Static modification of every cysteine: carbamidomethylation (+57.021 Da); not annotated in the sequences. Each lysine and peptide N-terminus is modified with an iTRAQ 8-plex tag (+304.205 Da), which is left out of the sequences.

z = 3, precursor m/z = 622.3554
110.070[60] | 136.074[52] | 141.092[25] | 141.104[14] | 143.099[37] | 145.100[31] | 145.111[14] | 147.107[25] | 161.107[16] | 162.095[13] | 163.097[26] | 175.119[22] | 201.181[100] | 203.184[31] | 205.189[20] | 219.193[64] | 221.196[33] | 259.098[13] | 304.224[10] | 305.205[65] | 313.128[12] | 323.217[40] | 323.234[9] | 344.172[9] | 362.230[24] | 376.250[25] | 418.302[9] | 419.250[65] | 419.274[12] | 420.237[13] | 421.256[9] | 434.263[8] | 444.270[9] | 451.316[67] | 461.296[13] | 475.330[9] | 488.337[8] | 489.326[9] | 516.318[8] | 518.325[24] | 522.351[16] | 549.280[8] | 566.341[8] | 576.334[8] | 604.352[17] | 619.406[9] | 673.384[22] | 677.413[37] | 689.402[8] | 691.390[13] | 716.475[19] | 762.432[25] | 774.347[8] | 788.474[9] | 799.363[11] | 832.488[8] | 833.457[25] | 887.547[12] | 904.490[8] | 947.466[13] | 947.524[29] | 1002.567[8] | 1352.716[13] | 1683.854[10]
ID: AIDSAANIQPEK
Reliability: very high
PTMs: only the fixed ones | Formula: C67[13C]14H137N21[15N]2O26 | Calculated mass: 1864.0516 Da | Precursor error: -3.8 ppm | Share of listed intensity explained: 19% | Bonds covered: 9 of 11 | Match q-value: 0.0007 | Source protein: Sulfite oxidase (Ahy_B06g085499, A0A444YUR8) | Position in protein: 407-418 | Organism: Arachis hypogaea | Observed mass: 1864.044 Da | Residues the ladder does not order: I8-Q9, P10-E11
Ions assigned:
b1 376.25
y1 451.32
b2 489.33
b3 604.35
b4-H2O 673.38
y3 677.41
b4 691.39
b5 762.43
b6 833.46
b7 947.52

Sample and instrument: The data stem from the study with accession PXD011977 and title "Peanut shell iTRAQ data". The biological material was derived from Arachis hypogaea. Conditions of this sample: run type: fraction series; material: shell; extract: high-pH reversed-phase peptide fraction; itraq channels: mixed treatment conditions. Enzyme: trypsin. The mass spectrometer was TripleTOF 5600.